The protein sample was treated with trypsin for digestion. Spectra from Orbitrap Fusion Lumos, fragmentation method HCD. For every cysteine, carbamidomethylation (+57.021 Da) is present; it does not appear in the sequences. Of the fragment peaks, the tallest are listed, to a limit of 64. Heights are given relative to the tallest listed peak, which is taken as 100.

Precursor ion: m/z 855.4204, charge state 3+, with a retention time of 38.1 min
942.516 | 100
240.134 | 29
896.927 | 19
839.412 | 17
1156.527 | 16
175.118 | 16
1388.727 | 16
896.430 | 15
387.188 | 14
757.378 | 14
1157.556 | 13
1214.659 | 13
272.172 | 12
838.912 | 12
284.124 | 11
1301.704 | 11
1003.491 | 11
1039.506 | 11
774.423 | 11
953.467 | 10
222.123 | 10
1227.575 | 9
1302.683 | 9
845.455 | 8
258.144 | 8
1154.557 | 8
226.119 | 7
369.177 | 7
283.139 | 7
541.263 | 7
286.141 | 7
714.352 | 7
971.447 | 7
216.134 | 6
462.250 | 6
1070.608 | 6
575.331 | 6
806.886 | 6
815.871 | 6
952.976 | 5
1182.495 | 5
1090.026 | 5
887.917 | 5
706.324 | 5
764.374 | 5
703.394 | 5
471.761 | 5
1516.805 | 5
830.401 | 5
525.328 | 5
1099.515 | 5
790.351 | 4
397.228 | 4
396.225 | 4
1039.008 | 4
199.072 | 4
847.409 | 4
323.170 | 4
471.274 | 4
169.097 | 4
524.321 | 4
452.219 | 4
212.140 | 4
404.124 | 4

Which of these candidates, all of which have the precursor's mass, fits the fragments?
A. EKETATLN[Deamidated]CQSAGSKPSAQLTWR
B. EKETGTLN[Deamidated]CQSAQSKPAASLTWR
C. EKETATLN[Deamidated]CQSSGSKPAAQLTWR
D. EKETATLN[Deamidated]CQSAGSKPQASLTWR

C

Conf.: 95%
Labelled peaks: {"internal PA": 169.097, "y1": 175.118, "internal SK": 216.134, "b2-H2O": 240.134, "b2": 258.144, "b3-H2O": 369.177, "b3": 387.188, "internal N[Deamidated]CQ": 404.124, "y3": 462.250, "y8(2+)": 471.761, "b5-H2O": 541.263, "y4": 575.331, "y5": 703.394, "y6": 774.423, "y15-NH3(2+)": 830.401, "y15(2+)": 838.912, "y15(2+) 13C": 839.412, "y7": 845.455, "y16-NH3(2+)": 887.917, "y16(2+)": 896.430, "y16(2+) 13C": 896.927, "y8": 942.516, "y17(2+)": 952.976, "y18(2+)": 1003.491, "y19(2+)": 1039.008, "y9": 1070.608, "y11": 1214.659, "y12": 1301.704, "y13": 1388.727, "y14": 1516.805}